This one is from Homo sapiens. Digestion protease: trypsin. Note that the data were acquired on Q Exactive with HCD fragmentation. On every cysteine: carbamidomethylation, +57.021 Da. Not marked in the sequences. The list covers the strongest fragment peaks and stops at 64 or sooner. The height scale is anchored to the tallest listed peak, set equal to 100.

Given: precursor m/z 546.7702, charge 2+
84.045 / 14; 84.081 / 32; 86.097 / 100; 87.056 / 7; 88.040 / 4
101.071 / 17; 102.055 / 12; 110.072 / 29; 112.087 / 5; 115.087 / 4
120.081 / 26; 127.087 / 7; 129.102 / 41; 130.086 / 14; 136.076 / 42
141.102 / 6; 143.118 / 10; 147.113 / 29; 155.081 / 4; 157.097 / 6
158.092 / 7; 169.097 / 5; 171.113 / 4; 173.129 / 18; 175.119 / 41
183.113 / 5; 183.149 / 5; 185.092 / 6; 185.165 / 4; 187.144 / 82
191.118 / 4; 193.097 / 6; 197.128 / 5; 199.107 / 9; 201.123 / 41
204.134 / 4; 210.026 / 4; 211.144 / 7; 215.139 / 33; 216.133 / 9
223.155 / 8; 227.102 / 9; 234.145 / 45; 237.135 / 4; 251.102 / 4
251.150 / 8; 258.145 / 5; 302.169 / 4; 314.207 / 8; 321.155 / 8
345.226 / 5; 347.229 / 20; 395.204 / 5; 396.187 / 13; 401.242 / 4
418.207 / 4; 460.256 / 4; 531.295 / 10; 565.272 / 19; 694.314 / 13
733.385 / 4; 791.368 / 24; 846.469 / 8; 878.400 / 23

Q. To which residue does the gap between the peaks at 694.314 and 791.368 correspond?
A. Spacing 97.054 -> proline (P), residue mass 97.053.

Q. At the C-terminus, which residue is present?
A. Arginine [R].

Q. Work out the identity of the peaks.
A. 175.119 y1 +R, 418.207 y3 +NE, 565.272 y4 +F, 694.314 y5 +E, 791.368 y6 +P, 396.187 y6²⁺, 878.400 y7 +S, 215.139 b2 +TL, 302.169 b3 +S, 158.092 y1-NH3, 197.128 b2-H2O, 187.144 a2, 157.097 int(SP-CO), 173.129 int(LS-CO), 183.113 int(LS-H2O), 185.092 int(SP), 199.107 int(PE-CO), 201.123 int(LS), 227.102 int(PE), 84.045 immonium E-H2O, 86.097 immonium L/I, 87.056 immonium N, 102.055 immonium E, 112.087 immonium R-NH3, 120.081 immonium F

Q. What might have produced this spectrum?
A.
#1 TLSPEFNER (prob. 99%)